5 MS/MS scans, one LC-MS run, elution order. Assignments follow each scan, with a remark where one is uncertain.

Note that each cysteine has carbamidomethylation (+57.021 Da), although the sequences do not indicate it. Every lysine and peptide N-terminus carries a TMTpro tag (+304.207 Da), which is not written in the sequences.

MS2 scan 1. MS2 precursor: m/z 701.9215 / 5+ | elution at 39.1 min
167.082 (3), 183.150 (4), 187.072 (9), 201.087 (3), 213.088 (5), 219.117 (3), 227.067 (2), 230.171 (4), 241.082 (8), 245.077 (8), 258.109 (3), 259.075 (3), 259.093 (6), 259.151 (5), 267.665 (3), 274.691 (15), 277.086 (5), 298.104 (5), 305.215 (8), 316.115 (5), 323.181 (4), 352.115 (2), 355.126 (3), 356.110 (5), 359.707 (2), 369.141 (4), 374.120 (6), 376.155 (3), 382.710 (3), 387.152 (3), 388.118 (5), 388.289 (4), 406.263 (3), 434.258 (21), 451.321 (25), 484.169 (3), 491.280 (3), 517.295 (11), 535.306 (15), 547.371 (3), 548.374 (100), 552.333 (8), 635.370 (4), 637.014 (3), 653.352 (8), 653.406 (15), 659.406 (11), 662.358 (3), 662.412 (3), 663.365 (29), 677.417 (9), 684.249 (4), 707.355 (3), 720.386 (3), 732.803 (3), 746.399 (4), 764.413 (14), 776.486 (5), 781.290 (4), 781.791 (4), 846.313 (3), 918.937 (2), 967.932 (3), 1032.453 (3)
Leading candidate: ETQTPLATHQS[Phospho]EEDEEDEEM[Oxidation]VEPK
Confidence: 60%
Next best: ETQTPLAT[Phospho]HQSEEDEEDEEM[Oxidation]VEPK (25%)
These differ only in where the modification sits.
Peak labels for the first candidate:
167.082 3 n/a
183.150 4 n/a
187.072 9 n/a
201.087 3 n/a
213.088 5 n/a
219.117 3 n/a
227.067 2 int(ED-H2O)
230.171 4 n/a
241.082 8 int(EE-H2O)
245.077 8 int(ED)
258.109 3 n/a
259.075 3 int(EM[Oxidation]-H2O)
259.093 6 int(EE)
259.151 5 n/a
267.665 3 n/a
274.691 15 y2^2+
277.086 5 int(EM[Oxidation])
298.104 5 n/a
305.215 8 tag ion
316.115 5 n/a
323.181 4 n/a
352.115 2 n/a
355.126 3 n/a
356.110 5 int(EED-H2O)
359.707 2 n/a
369.141 4 n/a
374.120 6 int(EED)
376.155 3 int(EM[Oxidation]V)
382.710 3 n/a
387.152 3 n/a
388.118 5 n/a
388.289 4 n/a
406.263 3 a1
434.258 21 b1
451.321 25 y1
484.169 3 n/a
491.280 3 n/a
517.295 11 b2-H2O
535.306 15 b2
547.371 3 n/a
548.374 100 y2
552.333 8 n/a
635.370 4 a3
637.014 3 n/a
653.352 8 n/a
653.406 15 n/a
659.406 11 y3-H2O
662.358 3 n/a
662.412 3 n/a
663.365 29 b3
677.417 9 y3
684.249 4 n/a
707.355 3 n/a
720.386 3 n/a
732.803 3 n/a
746.399 4 b4-H2O
764.413 14 b4
776.486 5 y4
781.290 4 n/a
781.791 4 n/a
846.313 3 n/a
918.937 2 n/a
967.932 3 b14-NH3^2+
1032.453 3 b15-NH3^2+

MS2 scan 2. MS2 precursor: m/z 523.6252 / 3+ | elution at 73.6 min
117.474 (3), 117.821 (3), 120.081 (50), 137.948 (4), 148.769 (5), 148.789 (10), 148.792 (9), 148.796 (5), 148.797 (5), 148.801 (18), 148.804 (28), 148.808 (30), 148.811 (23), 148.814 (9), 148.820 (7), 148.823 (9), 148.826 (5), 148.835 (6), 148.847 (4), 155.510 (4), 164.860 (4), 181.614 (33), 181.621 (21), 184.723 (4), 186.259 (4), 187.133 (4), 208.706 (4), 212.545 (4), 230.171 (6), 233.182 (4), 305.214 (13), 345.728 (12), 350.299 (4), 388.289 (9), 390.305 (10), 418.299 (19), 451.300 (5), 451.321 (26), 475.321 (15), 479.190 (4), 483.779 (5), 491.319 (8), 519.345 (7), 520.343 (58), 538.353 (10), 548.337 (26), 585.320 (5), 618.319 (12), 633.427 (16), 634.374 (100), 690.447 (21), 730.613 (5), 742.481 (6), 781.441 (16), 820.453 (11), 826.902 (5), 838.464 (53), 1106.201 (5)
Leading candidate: LTDFGLS[Phospho]K
Confidence: 75%
Next best: ITDFGLS[Phospho]K (20%)
Mass alone cannot separate the I and L versions.
Peak labels for the first candidate:
117.474 3 n/a
117.821 3 n/a
120.081 50 Imm-F
137.948 4 n/a
148.769 5 n/a
148.789 10 n/a
148.792 9 n/a
148.796 5 n/a
148.797 5 n/a
148.801 18 n/a
148.804 28 n/a
148.808 30 n/a
148.811 23 n/a
148.814 9 n/a
148.820 7 n/a
148.823 9 n/a
148.826 5 n/a
148.835 6 n/a
148.847 4 n/a
155.510 4 n/a
164.860 4 n/a
181.614 33 n/a
181.621 21 n/a
184.723 4 n/a
186.259 4 n/a
187.133 4 n/a
208.706 4 n/a
212.545 4 n/a
230.171 6 n/a
233.182 4 n/a
305.214 13 tag ion
345.728 12 y4-H3PO4^2+
350.299 4 n/a
388.289 9 n/a
390.305 10 a1
418.299 19 b1
451.300 5 n/a
451.321 26 y1
475.321 15 n/a
479.190 4 n/a
483.779 5 n/a
491.319 8 n/a
519.345 7 b2
520.343 58 y2-H3PO4
538.353 10 n/a
548.337 26 n/a
585.320 5 n/a
618.319 12 y2
633.427 16 y3-H3PO4
634.374 100 b3
690.447 21 y4-H3PO4
730.613 5 n/a
742.481 6 n/a
781.441 16 b4
820.453 11 b5-H2O
826.902 5 n/a
838.464 53 b5
1106.201 5 n/a

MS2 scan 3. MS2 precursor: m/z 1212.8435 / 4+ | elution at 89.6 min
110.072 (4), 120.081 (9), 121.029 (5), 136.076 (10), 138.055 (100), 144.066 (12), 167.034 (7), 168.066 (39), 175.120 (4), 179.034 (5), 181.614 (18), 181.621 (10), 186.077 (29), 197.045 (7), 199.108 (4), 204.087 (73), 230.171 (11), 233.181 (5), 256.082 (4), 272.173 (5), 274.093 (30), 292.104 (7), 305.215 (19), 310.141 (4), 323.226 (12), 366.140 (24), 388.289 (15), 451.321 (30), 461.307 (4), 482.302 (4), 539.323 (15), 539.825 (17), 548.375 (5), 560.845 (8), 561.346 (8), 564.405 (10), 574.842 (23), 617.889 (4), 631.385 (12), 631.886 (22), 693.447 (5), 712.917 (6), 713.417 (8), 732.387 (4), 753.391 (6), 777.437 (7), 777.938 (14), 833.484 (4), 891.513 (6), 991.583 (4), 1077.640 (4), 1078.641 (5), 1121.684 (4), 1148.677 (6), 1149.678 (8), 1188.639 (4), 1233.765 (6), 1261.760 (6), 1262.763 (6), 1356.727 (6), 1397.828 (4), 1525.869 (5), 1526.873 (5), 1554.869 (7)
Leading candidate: RFEIINAIYEPTEEECEWKPDEEDEVS[Phospho]EELK
Confidence: 85%
Peak labels:
110.072 4 n/a
120.081 9 Imm-F
121.029 5 n/a
136.076 10 Imm-Y
138.055 100 n/a
144.066 12 n/a
167.034 7 n/a
168.066 39 n/a
175.120 4 n/a
179.034 5 n/a
181.614 18 n/a
181.621 10 n/a
186.077 29 n/a
197.045 7 n/a
199.108 4 n/a
204.087 73 n/a
230.171 11 n/a
233.181 5 n/a
256.082 4 n/a
272.173 5 n/a
274.093 30 n/a
292.104 7 n/a
305.215 19 tag ion
310.141 4 n/a
323.226 12 n/a
366.140 24 n/a
388.289 15 n/a
451.321 30 y1
461.307 4 n/a
482.302 4 b5^2+
539.323 15 b6^2+
539.825 17 b6^2+ isotope
548.375 5 n/a
560.845 8 n/a
561.346 8 n/a
564.405 10 y2
574.842 23 b7^2+
617.889 4 n/a
631.385 12 b8^2+
631.886 22 n/a
693.447 5 y3
712.917 6 b9^2+
713.417 8 b9^2+ isotope
732.387 4 n/a
753.391 6 n/a
777.437 7 b10^2+
777.938 14 n/a
833.484 4 b4-NH3
891.513 6 y5-H3PO4
991.583 4 n/a
1077.640 4 b6
1078.641 5 b6 isotope
1121.684 4 n/a
1148.677 6 b7
1149.678 8 b7 isotope
1188.639 4 n/a
1233.765 6 a8
1261.760 6 b8
1262.763 6 b8 isotope
1356.727 6 n/a
1397.828 4 n/a
1525.869 5 n/a
1526.873 5 n/a
1554.869 7 n/a

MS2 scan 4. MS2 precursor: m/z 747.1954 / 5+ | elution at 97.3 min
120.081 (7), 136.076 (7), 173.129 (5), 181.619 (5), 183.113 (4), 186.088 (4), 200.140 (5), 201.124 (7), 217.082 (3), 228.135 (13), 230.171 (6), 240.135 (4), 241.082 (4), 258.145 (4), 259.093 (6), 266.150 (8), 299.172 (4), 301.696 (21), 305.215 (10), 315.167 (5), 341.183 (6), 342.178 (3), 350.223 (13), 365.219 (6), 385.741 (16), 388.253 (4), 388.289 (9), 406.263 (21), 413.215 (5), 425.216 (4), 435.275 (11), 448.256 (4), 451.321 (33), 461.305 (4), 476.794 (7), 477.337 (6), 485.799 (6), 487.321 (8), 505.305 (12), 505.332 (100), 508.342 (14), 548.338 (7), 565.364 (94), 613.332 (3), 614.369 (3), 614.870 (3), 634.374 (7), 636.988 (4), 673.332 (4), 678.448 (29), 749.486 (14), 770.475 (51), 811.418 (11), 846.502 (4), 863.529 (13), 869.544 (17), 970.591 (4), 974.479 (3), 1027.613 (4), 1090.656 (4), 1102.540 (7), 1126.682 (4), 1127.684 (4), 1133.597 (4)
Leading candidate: TVPPAVTGVTFLSGGQS[Phospho]EEEASINLNAINK
Confidence: 30%
Next best: TVPPAVTGVTFLSGGQSEEEAS[Phospho]INLNAINK (30%); TVPPAVTGVTFLS[Phospho]GGQSEEEASINLNAINK (25%)
These differ only in where the modification sits.
Peak labels for the first candidate:
120.081 7 Imm-F
136.076 7 n/a
173.129 5 int(VT-CO)
181.619 5 n/a
183.113 4 int(VT-H2O)
186.088 4 int(GQ)
200.140 5 int(IN-CO)
201.124 7 int(VT)
217.082 3 n/a
228.135 13 int(IN)
230.171 6 n/a
240.135 4 int(VTG-H2O)
241.082 4 int(EE-H2O)
258.145 4 int(VTG)
259.093 6 int(EE)
266.150 8 int(PPA)
299.172 4 int(LNA)
301.696 21 n/a
305.215 10 tag ion
315.167 5 int(SIN)
341.183 6 n/a
342.178 3 int(NLN)
350.223 13 n/a
365.219 6 int(VPPA)
385.741 16 n/a
388.253 4 n/a
388.289 9 n/a
406.263 21 b1
413.215 5 int(NLNA)
425.216 4 n/a
435.275 11 n/a
448.256 4 n/a
451.321 33 y1
461.305 4 n/a
476.794 7 n/a
477.337 6 a2
485.799 6 n/a
487.321 8 b2-H2O
505.305 12 n/a
505.332 100 b2
508.342 14 n/a
548.338 7 y2-NH3
565.364 94 y2
613.332 3 n/a
614.369 3 n/a
614.870 3 n/a
634.374 7 n/a
636.988 4 n/a
673.332 4 n/a
678.448 29 y3
749.486 14 y4
770.475 51 b5
811.418 11 n/a
846.502 4 y5-NH3
863.529 13 y5
869.544 17 b6
970.591 4 b7
974.479 3 n/a
1027.613 4 b8
1090.656 4 y7
1102.540 7 n/a
1126.682 4 b9
1127.684 4 b9 isotope
1133.597 4 n/a

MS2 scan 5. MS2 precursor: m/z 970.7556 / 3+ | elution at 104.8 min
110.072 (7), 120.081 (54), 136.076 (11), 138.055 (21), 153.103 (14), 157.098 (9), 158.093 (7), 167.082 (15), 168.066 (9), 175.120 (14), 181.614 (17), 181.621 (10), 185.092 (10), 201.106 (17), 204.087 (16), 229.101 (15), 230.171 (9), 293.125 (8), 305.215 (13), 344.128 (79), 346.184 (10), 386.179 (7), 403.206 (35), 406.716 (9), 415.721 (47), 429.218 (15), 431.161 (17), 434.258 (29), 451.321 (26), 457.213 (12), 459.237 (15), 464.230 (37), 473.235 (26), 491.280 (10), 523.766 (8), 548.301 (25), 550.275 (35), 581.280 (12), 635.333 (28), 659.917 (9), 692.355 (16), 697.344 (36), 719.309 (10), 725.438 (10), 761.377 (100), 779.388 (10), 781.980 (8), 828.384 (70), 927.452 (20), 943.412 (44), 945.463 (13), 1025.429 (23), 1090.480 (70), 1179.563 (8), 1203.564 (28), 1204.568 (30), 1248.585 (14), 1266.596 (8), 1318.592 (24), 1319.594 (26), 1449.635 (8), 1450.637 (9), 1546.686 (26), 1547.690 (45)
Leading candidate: EGGSGS[Phospho]PSFSSPMDIFDMFFGGGGR
Confidence: 80%
Next best: EGGSGSPS[Phospho]FSSPMDIFDMFFGGGGR (15%)
These differ only in where the modification sits.
Peak labels for the first candidate:
110.072 7 n/a
120.081 54 Imm-F
136.076 11 n/a
138.055 21 n/a
153.103 14 n/a
157.098 9 int(PS-CO)
158.093 7 y1-NH3
167.082 15 int(PS-H2O)
168.066 9 n/a
175.120 14 y1
181.614 17 n/a
181.621 10 n/a
185.092 10 int(PS)
201.106 17 int(PM-CO)
204.087 16 n/a
229.101 15 int(PM)
230.171 9 n/a
293.125 8 n/a
305.215 13 tag ion
344.128 79 int(PMD)
346.184 10 y4
386.179 7 y5-NH3
403.206 35 y5
406.716 9 n/a
415.721 47 n/a
429.218 15 n/a
431.161 17 int(SPMD)
434.258 29 b1
451.321 26 n/a
457.213 12 int(PMDI)
459.237 15 n/a
464.230 37 n/a
473.235 26 n/a
491.280 10 b2
523.766 8 n/a
548.301 25 b3
550.275 35 y6
581.280 12 n/a
635.333 28 b4
659.917 9 n/a
692.355 16 b5
697.344 36 y7
719.309 10 int(PMDIFD)
725.438 10 n/a
761.377 100 b6-H3PO4
779.388 10 n/a
781.980 8 n/a
828.384 70 y8
927.452 20 n/a
943.412 44 y9
945.463 13 b8-H3PO4
1025.429 23 b8-H2O
1090.480 70 y10
1179.563 8 b10-H3PO4
1203.564 28 y11
1204.568 30 y11 isotope
1248.585 14 n/a
1266.596 8 b11-H3PO4
1318.592 24 y12
1319.594 26 y12 isotope
1449.635 8 y13
1450.637 9 y13 isotope
1546.686 26 y14
1547.690 45 y14 isotope

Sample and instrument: This one is from Mus musculus. Digestion of the proteins employed trypsin. The method of fragmentation was HCD.